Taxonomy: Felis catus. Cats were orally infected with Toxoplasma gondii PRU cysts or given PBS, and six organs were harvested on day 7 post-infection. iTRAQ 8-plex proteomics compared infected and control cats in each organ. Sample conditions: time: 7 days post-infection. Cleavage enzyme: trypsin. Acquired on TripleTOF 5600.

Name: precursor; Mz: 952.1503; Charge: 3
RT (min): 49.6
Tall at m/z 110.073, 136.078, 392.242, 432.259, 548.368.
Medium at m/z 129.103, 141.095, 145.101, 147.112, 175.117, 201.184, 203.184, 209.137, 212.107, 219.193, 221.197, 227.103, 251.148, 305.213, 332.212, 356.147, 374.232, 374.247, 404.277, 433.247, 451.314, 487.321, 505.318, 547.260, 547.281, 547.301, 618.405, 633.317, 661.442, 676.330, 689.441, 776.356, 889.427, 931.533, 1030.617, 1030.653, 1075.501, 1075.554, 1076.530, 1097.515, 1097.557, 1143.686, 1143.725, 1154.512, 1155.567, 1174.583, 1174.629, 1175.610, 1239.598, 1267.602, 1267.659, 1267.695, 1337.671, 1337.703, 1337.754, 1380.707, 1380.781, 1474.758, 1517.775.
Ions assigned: 175.12 y1, 432.26 y4, 547.28 y5, 776.36 y7, 889.43 y8, 1075.55 y10, 1174.63 y11, 1337.67 y12, 392.24 b1, 1097.56 b7, 1267.66 b9, 1380.71 b10, 1517.78 b11, 1174.58 y21-H2O²⁺, 110.07 imm. H, 136.08 imm. Y, 305.21 tag ion
First choice: [+304.2054]-SPQTYTDGLLHYVSVINDDSGLR, high
Formula: C118[13C]7H196N33[15N]O42
Theoretical neutral mass: 2853.4452 Da
Mass error: -5.6 ppm
Backbone bonds with an ion: 12 of 22
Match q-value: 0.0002
From protein: Laminin subunit alpha 3 (LAMA3, A0ABI7WDR3)
Residues: 2841-2863
Observed mass: 2853.429 Da
Residues the ladder does not order: P2-D7, G8-L9, S14-V15, N17-D18, S20-L22